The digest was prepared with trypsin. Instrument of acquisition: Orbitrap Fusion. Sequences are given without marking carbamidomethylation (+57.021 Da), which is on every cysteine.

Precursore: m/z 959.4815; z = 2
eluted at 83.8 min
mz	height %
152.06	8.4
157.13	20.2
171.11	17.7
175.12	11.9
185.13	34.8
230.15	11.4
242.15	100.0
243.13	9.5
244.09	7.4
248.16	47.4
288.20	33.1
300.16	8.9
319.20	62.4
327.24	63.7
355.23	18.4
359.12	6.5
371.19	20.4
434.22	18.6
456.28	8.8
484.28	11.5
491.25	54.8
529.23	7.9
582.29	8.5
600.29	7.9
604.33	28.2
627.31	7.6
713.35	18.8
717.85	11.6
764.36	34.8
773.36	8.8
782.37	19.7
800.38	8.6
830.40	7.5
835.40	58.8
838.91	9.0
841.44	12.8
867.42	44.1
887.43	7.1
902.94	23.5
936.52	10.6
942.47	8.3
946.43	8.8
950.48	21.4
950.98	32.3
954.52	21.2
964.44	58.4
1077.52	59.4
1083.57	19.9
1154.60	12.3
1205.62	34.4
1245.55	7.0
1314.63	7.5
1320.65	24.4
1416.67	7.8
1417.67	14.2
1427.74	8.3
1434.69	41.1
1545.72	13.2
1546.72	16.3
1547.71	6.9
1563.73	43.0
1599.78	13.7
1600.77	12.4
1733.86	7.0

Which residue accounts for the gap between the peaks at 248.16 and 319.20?
Measured gap 71.04 versus residue mass 71.04: a match to alanine (A).

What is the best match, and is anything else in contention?
LAGIENDKLEACLGDATK
How sure: 0.99
Lower-ranked matches: nothing close

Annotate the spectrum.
[(157.13, "a2"), (171.11, "int. GI"), (185.13, "b2"), (230.15, "y2-H2O"), (242.15, "b3"), (243.13, "int. IE"), (244.09, "int. EN"), (248.16, "y2"), (300.16, "int. GIE"), (319.20, "y3"), (327.24, "a4"), (355.23, "b4"), (359.12, "int. END"), (371.19, "int. AGIE"), (434.22, "y4"), (456.28, "a5"), (484.28, "b5"), (491.25, "y5"), (604.33, "y6"), (713.35, "b7"), (717.85, "y13(2+)"), (764.36, "y7"), (773.36, "y14-H2O(2+)"), (782.37, "y14(2+)"), (800.38, "b15(2+)"), (830.40, "y15-NH3(2+)"), (835.40, "y8"), (838.91, "y15(2+)"), (841.44, "b8"), (867.42, "y16(2+)"), (902.94, "y17(2+)"), (936.52, "b9-H2O"), (946.43, "y9-H2O"), (950.48, "precursor-H2O(2+)"), (950.98, "precursor-NH3(2+)"), (954.52, "b9"), (964.44, "y9"), (1077.52, "y10"), (1083.57, "b10"), (1154.60, "b11"), (1205.62, "y11"), (1314.63, "b12"), (1320.65, "y12"), (1416.67, "y13-H2O"), (1417.67, "y13-NH3"), (1434.69, "y13"), (1545.72, "y14-H2O"), (1546.72, "y14-H2O 13C"), (1563.73, "y14")]

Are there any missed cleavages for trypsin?
Yes, 1; the enzyme did not cut after K8.

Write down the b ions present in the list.
b2, b3, b4, b5, b7, b8, b9, b10, b11, b12 and b15.

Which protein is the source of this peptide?
Thiol:disulfide interchange protein, DsbA family (SPO3446, Q5LMW6, Ruegeria pomeroyi), residues 157 to 174.

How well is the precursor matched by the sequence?
The calculated m/z comes out at 959.4829, for an error of -1.5 ppm.